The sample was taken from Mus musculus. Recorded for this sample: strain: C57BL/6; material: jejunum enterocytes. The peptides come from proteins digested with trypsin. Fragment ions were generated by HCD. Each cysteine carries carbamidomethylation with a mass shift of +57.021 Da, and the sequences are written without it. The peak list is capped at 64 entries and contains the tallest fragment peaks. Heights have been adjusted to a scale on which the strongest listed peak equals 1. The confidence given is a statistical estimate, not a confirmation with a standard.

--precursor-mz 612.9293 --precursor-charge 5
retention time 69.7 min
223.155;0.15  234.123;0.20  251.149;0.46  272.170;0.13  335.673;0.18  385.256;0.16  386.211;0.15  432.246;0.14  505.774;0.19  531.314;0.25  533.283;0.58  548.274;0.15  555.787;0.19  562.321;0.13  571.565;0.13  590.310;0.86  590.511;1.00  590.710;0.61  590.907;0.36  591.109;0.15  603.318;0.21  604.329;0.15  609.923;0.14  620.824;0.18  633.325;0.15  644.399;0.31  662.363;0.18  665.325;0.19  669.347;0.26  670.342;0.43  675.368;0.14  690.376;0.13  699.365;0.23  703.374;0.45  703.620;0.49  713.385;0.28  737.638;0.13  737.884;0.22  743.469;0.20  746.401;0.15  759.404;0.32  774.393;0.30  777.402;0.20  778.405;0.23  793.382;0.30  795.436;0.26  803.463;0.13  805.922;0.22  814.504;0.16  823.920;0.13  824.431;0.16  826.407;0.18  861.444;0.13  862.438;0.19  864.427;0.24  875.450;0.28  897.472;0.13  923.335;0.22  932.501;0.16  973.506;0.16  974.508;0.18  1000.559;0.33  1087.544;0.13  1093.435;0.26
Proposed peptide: IHNDVDRFLINLGQGKETLNLHFNPR
Match probability: 99%
Modified residues: none
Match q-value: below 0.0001
Source protein: Galectin-2 (Lgals2, Q9CQW5)
Neutral mass: 3059.610 Da
Order taken from the database: N3-L9, I10-N11, G15-K16, E17-T18, N20-L21, P25-R26
Annotated peaks: a2+ 223.155; b2+ 251.149; y2+ 272.170; y5++ 335.673; y3+ 386.211; y8++ 505.774; y4+ 533.283; b9++ 555.787; y25^5 590.310; y25^5 13C 590.511; y25^5 13C2 590.710; y25^5 13C3 590.907; b10-H2O++ 603.318; y10++ 620.824; b11++ 669.347; y5+ 670.342; y12++ 713.385; y13++ 777.402; y14++ 805.922; y7+ 897.472
Probable second peptide in the scan: KFDEILEVSDGIM[Oxidation]VAR [z=3] - b5+ 633.325; y6+ 662.363; b6+ 746.401; y8+ 864.427; b7+ 875.450